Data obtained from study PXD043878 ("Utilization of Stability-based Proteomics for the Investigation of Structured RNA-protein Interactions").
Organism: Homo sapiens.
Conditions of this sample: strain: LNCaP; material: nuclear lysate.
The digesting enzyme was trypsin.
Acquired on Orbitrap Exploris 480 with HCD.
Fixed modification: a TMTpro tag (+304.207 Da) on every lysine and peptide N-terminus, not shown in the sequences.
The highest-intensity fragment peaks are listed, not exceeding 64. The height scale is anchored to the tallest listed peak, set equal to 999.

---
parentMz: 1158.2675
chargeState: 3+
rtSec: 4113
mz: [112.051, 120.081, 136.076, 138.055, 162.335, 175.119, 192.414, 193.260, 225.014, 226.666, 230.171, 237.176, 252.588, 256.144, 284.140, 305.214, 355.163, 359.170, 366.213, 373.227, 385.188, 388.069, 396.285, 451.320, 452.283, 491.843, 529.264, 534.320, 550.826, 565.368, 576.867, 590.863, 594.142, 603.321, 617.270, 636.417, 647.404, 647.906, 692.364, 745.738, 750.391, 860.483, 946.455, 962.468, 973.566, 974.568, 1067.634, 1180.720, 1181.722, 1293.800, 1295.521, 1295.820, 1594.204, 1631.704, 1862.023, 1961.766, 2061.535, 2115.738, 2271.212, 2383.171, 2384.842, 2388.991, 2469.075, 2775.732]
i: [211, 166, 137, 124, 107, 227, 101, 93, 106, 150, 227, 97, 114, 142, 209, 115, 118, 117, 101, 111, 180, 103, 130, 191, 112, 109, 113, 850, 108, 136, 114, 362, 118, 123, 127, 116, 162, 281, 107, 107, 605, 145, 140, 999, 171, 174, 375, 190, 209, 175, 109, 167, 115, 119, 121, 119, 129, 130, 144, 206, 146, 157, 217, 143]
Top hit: KASGDLIPWTVSEQFQDPDFGGLSGGR
Probability: 90%
Not ruled out: none found
Modifications: only the fixed ones
Calculated mass: 3471.7920 Da
Error: -3.3 ppm
Matched intensity: 42%
Bonds covered: 7 of 26
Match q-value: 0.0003
Protein match: RNA cytidine acetyltransferase (NAT10, Q9H0A0)
Explained peaks:
- 175.12: y1
- 603.32: y7
- 750.39: y8
- 962.47: y10
- 1067.63: b5
- 534.32: b5(2+)
- 1180.72: b6
- 590.86: b6(2+)
- 1293.80: b7
- 647.40: b7(2+)
- 359.17: y4-NH3
- 385.19: internal-PWT
- 120.08: F immonium
- 305.21: intact tag
- 1181.72: b6 iso1